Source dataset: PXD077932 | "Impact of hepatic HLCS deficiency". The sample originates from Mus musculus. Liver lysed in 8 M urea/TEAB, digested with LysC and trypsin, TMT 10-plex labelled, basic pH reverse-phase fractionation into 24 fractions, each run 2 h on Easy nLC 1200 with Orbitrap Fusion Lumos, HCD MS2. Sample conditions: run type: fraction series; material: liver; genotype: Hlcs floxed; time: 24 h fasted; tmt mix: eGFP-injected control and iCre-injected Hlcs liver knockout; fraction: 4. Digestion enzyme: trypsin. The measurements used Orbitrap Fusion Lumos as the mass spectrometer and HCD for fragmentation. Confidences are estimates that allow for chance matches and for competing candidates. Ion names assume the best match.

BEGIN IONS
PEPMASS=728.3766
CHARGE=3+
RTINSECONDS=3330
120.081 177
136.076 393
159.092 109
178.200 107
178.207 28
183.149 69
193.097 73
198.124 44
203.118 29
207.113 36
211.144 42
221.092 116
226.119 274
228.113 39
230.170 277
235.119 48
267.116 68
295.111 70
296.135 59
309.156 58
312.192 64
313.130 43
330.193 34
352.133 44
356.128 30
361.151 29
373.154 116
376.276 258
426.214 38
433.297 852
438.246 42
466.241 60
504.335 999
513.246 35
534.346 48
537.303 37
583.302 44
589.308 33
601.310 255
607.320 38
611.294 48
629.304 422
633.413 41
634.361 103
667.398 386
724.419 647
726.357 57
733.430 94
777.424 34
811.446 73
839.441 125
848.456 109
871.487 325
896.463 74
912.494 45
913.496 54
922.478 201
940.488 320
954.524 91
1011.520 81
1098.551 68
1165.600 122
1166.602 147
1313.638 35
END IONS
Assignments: y1 at 376.276, y2 at 433.297, y3 at 504.335, y4 at 667.398, y5 at 724.419, y6 at 871.487, b2 at 221.092, b6 at 629.304, b7 at 726.357, b8 at 839.441, b9 at 940.488, b11 at 1165.600, b11 2+ at 583.302, y7-CH4SO at 954.524, b6-H2O at 611.294, b9-H2O at 922.478, a2 at 193.097, a6 at 601.310, a8 at 811.446, a9 at 912.494, internal-PI-CO at 183.149, internal-PQ-CO at 198.124, internal-PI at 211.144, internal-PQ at 226.119, internal-HP at 235.119, internal-M[+15.9949]F-CO at 267.116, internal-M[+15.9949]F at 295.111, internal-SAH at 296.135, internal-PIT at 312.192, internal-M[+15.9949]FG at 352.133, internal-PQM[+15.9949] at 373.154, internal-PITPQ at 537.303, Imm-F at 120.081, Imm-Y at 136.076, intact tag at 230.170, b11 M+1 at 1166.602
Best hit: YGLSAHPITPQM[+15.9949]FGYAGK[+229.1629] (prob. 99%)
Mods: oxidation on M12 and a TMT 6/10/11-plex tag on K18 | Calculated mass: 2182.1084 Da | Mass error: -0.2 ppm | Explained intensity: 83% | Bond coverage: 12 of 17 | Observed mass: 2182.108 Da | Stretches of unproven order: Y1-G2, L3-H6, P10-Q11